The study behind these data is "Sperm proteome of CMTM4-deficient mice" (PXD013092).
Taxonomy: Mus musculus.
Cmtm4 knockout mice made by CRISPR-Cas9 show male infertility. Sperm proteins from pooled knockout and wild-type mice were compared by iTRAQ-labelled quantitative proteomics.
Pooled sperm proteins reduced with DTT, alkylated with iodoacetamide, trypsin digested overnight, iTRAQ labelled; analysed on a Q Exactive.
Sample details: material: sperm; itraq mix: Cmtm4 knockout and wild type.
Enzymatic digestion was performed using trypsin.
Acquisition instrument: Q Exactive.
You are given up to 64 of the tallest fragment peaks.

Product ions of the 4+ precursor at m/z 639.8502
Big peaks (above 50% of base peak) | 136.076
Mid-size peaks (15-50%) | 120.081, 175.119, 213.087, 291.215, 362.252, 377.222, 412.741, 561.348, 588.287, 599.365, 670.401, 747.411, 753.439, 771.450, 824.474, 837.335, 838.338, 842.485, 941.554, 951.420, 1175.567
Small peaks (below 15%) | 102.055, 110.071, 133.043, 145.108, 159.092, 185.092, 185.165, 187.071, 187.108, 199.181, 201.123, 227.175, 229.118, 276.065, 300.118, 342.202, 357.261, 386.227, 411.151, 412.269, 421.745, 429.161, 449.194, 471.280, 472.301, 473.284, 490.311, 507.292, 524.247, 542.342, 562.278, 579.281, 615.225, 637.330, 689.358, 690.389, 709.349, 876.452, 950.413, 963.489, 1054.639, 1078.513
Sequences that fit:
1. (itraq4)-LVGQGATAVLLDVPDSEGEAQAK(itraq4) - very strong, 99%
Modifications: an iTRAQ 4-plex tag on the N-terminus and an iTRAQ 4-plex tag on K23 | Error: +1.2 ppm | Bonds covered: 18 of 22 | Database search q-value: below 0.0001 | From protein: 3-hydroxyacyl-CoA dehydrogenase type-2 (Hsd17b10, A2AFQ2) | Protein positions: 30-52 | Neutral mass: 2555.372 Da
Fragment matches: 291.22 y1, 362.25 y2, 490.31 y3, 561.35 y4, 690.39 y5, 747.41 y6, 876.45 y7, 963.49 y8, 1078.51 y9, 1175.57 y10, 588.29 y10²⁺, 357.26 b2, 542.34 b4, 599.37 b5, 670.40 b6, 771.45 b7, 842.49 b8, 941.55 b9, 1054.64 b10, 472.30 y3-H2O, 473.28 y3-NH3, 579.28 y10-H2O²⁺, 753.44 b7-H2O, 824.47 b8-H2O, 185.09 internal-PD-CO, 187.07 internal-EG, 199.18 internal-LL-CO, 201.12 internal-LD-CO, 213.09 internal-PD, 227.18 internal-LL, 229.12 internal-LD, 300.12 internal-PDS, 342.20 internal-LLD, 429.16 internal-PDSE, 615.23 internal-PDSEGE, 102.06 imm E, 145.11 tag ion